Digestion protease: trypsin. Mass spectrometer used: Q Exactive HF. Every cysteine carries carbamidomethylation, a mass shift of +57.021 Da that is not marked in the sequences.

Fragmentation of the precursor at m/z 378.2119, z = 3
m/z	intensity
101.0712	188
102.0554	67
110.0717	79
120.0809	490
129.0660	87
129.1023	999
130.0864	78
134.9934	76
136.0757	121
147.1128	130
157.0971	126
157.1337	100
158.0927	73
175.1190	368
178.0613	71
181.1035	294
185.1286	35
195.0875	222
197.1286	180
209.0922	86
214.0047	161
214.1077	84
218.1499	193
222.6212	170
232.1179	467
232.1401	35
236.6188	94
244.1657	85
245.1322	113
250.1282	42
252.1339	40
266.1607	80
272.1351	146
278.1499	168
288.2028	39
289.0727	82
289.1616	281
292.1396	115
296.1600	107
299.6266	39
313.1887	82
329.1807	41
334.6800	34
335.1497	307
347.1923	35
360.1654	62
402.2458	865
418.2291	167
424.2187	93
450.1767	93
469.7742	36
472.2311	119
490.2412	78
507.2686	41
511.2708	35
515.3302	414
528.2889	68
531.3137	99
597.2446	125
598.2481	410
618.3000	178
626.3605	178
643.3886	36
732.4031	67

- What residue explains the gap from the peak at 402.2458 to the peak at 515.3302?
  The separation is 113.0844, consistent with leucine or isoleucine (L/I) at residue mass 113.0841.

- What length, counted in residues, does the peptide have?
  Residues: 10.

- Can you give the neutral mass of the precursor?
  A neutral mass of 1131.614 Da follows from (m/z − 1.00728) × 3.

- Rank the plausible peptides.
  GHPPTQILNR
Conf.: 0.99
Other possibilities: none in contention

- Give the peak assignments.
  Imm-Q (101.0712) | Imm-H (110.0717) | y1-NH3 (158.0927) | y1 (175.1190) | b2 (195.0875) | b5-H2O²⁺ (236.6188) | y2-NH3 (272.1351) | internal PPT-H2O (278.1499) | y2 (289.1616) | b3 (292.1396) | internal PPT (296.1600) | y3 (402.2458) | internal PPTQ (424.2187) | y8²⁺ (469.7742) | b5-H2O (472.2311) | b5 (490.2412) | y4 (515.3302) | b6 (618.3000) | y5-NH3 (626.3605) | y5 (643.3886)

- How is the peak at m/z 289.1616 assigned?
  It is y2 at m/z 289.1616: the last 2 residues (NR), charge 1+.